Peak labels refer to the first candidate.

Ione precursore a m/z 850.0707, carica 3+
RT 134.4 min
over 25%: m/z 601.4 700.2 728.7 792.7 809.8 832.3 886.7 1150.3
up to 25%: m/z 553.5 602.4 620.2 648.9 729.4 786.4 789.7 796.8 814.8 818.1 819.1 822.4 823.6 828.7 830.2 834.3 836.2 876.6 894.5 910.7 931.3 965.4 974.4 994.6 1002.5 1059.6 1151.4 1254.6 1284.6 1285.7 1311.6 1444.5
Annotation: [(553.5, "y7++"), (601.4, "y3"), (602.4, "y3 M+1"), (700.2, "y10++"), (728.7, "y11++"), (729.4, "y4"), (792.7, "y12++"), (834.3, "b7"), (876.6, "y5"), (886.7, "y14++"), (965.4, "b8"), (974.4, "b17++"), (1150.3, "b10"), (1151.4, "b10 M+1")]
Rank 1: [+42.0106]-M[+15.9949]DEQSQGMQGPPVTQFQPQK[+229.1629] (confidence 50%); alternatively [+42.0106]-MDEQSQGM[+15.9949]QGPPVTQFQPQK[+229.1629] (confidence 45%)
Same sequence; the site is what is uncertain.

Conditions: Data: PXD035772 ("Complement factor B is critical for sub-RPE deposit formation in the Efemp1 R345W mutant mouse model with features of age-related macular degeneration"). The sample under study is from Mus musculus. The proteins had been digested by trypsin. Note that the data were acquired on Orbitrap Fusion Lumos with CID fragmentation. Fragment tolerance: 0.5 m/z.